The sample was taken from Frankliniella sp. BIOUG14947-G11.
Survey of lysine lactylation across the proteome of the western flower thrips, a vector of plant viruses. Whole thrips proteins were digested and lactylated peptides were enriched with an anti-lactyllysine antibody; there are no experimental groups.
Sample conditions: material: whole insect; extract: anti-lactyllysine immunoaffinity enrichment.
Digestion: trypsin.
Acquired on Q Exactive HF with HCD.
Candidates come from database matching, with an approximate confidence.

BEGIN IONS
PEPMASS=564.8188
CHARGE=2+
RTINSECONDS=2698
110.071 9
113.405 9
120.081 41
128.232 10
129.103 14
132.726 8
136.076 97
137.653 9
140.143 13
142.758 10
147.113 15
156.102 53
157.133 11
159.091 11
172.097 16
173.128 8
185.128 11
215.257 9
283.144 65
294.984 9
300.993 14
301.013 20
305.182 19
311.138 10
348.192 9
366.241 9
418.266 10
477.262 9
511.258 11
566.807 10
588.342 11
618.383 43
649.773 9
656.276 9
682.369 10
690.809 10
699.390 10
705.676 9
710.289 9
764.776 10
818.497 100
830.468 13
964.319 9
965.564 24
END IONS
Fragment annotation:
| m/z | ion |
|---|---|
| 147.113 | y1 +K |
| 305.182 | y3 +GT |
| 418.266 | y4 +I |
| 618.383 | y6 +SL |
| 818.497 | y7 +K[Lactyl] |
| 965.564 | y8 +F |
| 311.138 | b2 +YF |
| 511.258 | b3 +K[Lactyl] |
| 129.103 | y1-H2O |
| 283.144 | a2 |
| 348.192 | internal-FK[Lactyl] |
| 120.081 | immonium F |
| 136.076 | immonium Y |
Proposed peptide: YFK[Lactyl]SLIGTK, high, 90%
Modifications: lactylation on K3; Chemical formula: C54H85N11O15; Theoretical neutral mass: 1127.6227 Da; Share of listed intensity explained: 55%; Cleavages seen: 6 of 8; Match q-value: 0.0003